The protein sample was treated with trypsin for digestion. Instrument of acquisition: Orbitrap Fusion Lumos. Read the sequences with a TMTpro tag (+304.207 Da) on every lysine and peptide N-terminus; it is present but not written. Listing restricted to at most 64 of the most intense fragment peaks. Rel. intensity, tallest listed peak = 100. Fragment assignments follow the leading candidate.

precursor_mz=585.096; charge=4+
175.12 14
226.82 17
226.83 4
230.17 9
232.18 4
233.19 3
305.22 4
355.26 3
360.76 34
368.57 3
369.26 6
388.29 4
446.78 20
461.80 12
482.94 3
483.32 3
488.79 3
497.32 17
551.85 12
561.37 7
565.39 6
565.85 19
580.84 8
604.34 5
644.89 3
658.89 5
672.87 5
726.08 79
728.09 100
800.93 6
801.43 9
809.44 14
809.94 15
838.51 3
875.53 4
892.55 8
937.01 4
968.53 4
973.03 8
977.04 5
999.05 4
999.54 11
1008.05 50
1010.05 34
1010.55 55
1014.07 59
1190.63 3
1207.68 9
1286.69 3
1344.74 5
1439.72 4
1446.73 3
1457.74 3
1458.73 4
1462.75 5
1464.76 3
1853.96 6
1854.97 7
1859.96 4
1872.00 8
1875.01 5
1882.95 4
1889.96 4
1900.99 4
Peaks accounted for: y(1) (175.12) | tag ion (305.22) | y(3) 2+ (360.76) | b(1) 2+ (369.26) | y(5) 2+ (446.78) | b(3) 2+ (461.80) | b(4) 2+ (497.32) | b(5) 2+ (565.85) | p-NH3 4+ (580.84) | y(7) 2+ (604.34) | b(6) 2+ (658.89) | y(8) 2+ (672.87) | y(11) 2+ (800.93) | y(11) 2+ isotope (801.43) | b(9) 2+ (809.44) | b(9) 2+ isotope (809.94) | y(5)-NH3 (875.53) | y(5) (892.55) | y(7) (1207.68) | y(8) (1344.74)
Peptide matches:
#1 KGQAHWEGDIKR (0.99)
Chemical formula: C86[13C]21H172N24[15N]6O27
Monoisotopic mass: 2336.3535 Da
Explained intensity: 28%